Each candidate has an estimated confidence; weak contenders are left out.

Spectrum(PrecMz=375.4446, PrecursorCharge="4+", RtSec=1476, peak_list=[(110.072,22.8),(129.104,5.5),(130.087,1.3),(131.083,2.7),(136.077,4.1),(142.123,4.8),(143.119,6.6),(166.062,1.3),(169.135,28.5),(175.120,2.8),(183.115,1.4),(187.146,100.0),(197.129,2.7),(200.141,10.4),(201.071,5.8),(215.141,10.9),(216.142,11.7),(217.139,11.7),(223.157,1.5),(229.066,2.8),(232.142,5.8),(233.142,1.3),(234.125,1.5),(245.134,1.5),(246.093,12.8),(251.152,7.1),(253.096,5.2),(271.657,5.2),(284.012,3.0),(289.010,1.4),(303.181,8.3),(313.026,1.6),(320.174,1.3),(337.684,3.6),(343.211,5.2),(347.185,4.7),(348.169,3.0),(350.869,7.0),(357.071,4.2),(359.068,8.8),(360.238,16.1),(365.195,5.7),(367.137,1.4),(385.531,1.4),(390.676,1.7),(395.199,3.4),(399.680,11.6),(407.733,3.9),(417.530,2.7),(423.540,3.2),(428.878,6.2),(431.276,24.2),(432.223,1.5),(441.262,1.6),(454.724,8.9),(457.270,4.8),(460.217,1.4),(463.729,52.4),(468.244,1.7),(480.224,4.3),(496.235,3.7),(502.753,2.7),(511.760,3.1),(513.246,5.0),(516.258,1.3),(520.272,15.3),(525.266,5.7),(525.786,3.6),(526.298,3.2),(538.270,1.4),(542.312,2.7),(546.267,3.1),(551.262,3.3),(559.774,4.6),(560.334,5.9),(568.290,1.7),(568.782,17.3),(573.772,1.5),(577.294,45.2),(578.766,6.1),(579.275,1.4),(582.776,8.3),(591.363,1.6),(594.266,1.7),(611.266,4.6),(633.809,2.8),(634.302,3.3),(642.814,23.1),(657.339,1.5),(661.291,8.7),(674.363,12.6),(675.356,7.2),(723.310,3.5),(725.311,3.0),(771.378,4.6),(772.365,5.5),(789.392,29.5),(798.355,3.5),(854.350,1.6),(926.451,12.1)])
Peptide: TLMNLHN(+0.98)NEAGRK
Probability correct: 0.98
Other possibilities: none
PTMs: deamidation on N7; Protein's organism: Homo sapiens; Neutral mass: 1497.749 Da; Stretches of unproven order: T1-L2, N8-E9, G11-K13
Annotation: 110.072 imm. H, 129.104 y1-H2O, 130.087 y1-NH3, 187.146 a2, 197.129 b2-H2O, 215.141 b2, 216.142 y4^2, 217.139 internal LM-CO, 223.157 internal LH-CO, 245.134 internal LM, 246.093 internal MN, 251.152 internal LH, 253.096 internal HN(+0.98), 271.657 y5-H2O^2, 337.684 y6^2, 343.211 y3-NH3, 347.185 y9^3, 360.238 y3, 365.195 internal NLH, 367.137 internal HN(+0.98)N, 395.199 y7^2, 428.878 y11^3, 431.276 y4, 454.724 y8-H2O^2, 463.729 y8^2, 480.224 internal NLHN(+0.98), 496.235 internal MNLH, 511.760 y9-NH3^2, 520.272 y9^2, 542.312 y5-H2O, 568.290 y10-H2O^2, 568.782 y10-NH3^2, 577.294 y10^2, 633.809 y11-H2O^2, 634.302 y11-NH3^2, 642.814 y11^2, 657.339 y6-NH3, 674.363 y6, 771.378 y7-H2O, 772.365 y7-NH3, 789.392 y7, 926.451 y8

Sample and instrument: Material from Homo sapiens was analysed. The protein sample was treated with trypsin for digestion. Fragmentation | HCD.